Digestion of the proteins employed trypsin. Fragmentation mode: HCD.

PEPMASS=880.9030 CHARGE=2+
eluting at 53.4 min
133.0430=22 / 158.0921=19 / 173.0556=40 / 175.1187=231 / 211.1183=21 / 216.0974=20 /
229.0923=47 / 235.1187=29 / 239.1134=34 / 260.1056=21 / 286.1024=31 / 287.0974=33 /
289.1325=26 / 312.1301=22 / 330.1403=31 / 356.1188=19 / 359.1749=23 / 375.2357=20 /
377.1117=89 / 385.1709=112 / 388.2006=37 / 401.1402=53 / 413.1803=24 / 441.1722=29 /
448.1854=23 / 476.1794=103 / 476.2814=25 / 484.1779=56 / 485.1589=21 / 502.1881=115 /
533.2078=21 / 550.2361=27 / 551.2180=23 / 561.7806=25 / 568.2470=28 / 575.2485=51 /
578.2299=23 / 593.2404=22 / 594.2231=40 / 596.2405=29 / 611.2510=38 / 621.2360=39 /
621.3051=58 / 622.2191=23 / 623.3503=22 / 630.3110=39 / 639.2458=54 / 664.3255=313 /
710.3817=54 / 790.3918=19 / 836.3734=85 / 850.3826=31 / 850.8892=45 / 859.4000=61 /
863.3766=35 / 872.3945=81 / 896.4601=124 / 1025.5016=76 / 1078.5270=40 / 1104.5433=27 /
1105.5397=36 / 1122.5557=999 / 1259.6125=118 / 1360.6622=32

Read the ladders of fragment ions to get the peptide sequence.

Precursor: m/z 880.9030; charge: 2+; neutral mass: 1759.791 Da.

y series, C-terminal end first, starting from the mass of water plus a proton (19.018):
y1 175.1187: +156.1009 = R
y3 375.2357: +200.1170 = a gap that may be L/I + S, or T + V (this step gives no order)
y4 476.2814: +101.0457 = T
y5 623.3503: +147.0689 = F
y6 710.3817: +87.0314 = S
y7 896.4601: +186.0784 = W
y8 1025.5016: +129.0415 = E
y9 1122.5557: +97.0541 = P
y10 1259.6125: +137.0568 = H
y11 1360.6622: +101.0497 = T
Subtract the last y ion from the whole peptide (MH+): 400.14 = residues left unassigned

The b ladder begins at 1.007 (a proton) and is read from the N-terminus:
b 173.0556: +172.0483 = a gap that may be D + G (this step gives no order)
b 287.0974: +114.0418 = N
b 401.1402: +114.0428 = N
b 502.1881: +101.0479 = T
b 639.2458: +137.0577 = H

Sequence with mass gaps: [172.0483]NNTHPEWSFT[200.1170]R.

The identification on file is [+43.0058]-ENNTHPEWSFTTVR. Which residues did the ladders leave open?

172.0483 = [+43.0058]-E (calculated 172.048)
200.1170 = TV (calculated 200.116)
Its calculated mass is 1759.791 Da, and the precursor gives 1759.791.

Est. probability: 0.99
Ions assigned:
y1-NH3 158.0921
b1 173.0556
y1 175.1187
internal TH-CO 211.1183
internal NT 216.0974
internal NN 229.0923
internal HP 235.1187
internal TH 239.1134
b2 287.0974
internal NNT-H2O 312.1301
internal NNT 330.1403
y3 375.2357
b3 401.1402
internal PEW 413.1803
y4 476.2814
b4-H2O 484.1779
b4-NH3 485.1589
b4 502.1881
internal HPEW 550.2361
y9++ 561.7806
a5 611.2510
b5-H2O 621.2360
y10-H2O++ 621.3051
b5-NH3 622.2191
y5 623.3503
y10++ 630.3110
b5 639.2458
y6 710.3817
precursor-NH3++ 872.3945
y7 896.4601
y8 1025.5016
y9-H2O 1104.5433
y9-H2O isotope 1105.5397
y9 1122.5557
y10 1259.6125
y11 1360.6622